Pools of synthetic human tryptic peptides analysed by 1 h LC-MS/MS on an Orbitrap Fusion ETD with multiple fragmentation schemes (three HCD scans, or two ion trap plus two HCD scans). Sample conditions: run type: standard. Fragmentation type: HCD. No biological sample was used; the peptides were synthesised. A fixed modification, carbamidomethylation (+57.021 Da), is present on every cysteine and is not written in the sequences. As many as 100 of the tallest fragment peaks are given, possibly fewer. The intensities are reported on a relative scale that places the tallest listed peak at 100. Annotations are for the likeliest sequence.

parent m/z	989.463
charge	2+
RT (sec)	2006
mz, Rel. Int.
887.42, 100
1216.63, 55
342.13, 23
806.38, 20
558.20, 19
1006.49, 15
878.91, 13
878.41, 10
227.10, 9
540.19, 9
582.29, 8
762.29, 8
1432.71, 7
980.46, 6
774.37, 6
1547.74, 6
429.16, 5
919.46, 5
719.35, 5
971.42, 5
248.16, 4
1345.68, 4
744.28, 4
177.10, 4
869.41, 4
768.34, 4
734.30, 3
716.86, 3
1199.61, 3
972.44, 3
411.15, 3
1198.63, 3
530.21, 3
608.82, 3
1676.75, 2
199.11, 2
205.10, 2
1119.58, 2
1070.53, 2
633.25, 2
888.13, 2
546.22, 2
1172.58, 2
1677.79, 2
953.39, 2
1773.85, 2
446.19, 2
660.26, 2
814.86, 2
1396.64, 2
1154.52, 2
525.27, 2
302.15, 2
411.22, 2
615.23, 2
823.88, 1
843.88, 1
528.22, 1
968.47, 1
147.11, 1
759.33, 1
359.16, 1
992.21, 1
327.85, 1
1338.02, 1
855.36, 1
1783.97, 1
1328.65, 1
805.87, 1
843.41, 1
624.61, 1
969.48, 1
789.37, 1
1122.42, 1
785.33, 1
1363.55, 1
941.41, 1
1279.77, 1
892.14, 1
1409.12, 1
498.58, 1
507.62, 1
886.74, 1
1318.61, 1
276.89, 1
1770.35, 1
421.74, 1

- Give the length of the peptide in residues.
  The peptide is 18 residues long.

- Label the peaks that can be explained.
  y1 = 147.11 | a2 = 177.10 | int(PE-28) = 199.11 | b2 = 205.10 | int(PE) = 227.10 | y2 = 248.16 | b3 = 302.15 | int(PED) = 342.13 | y3 = 411.22 | int(PEDS) = 429.16 | y4 = 525.27 | b5-18 = 528.22 | b5 = 546.22 | int(PEDSE) = 558.20 | y5 = 582.29 | y11^2 = 608.82 | b6-18 = 615.23 | b6 = 633.25 | y13^2 = 716.86 | y6 = 719.35 | a7 = 734.30 | b7-18 = 744.28 | b7 = 762.29 | y14^2 = 774.37 | y7 = 806.38 | y16-18^2 = 878.41 | y16-17^2 = 878.91 | y16^2 = 887.42 | y8 = 919.46 | b9 = 972.44 | parent-18^2 = 980.46 | y9 = 1006.49 | y10 = 1119.58 | y11-18 = 1198.63 | y11-17 = 1199.61 | y11 = 1216.63 | y12-17 = 1328.65 | y12 = 1345.68 | b13 = 1396.64 | y13 = 1432.71 | y14 = 1547.74

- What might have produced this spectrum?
  GFPEDSEPISISHGNYTK [0.99]

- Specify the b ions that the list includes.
  b2, b3, b5, b6, b7, b9 and b13.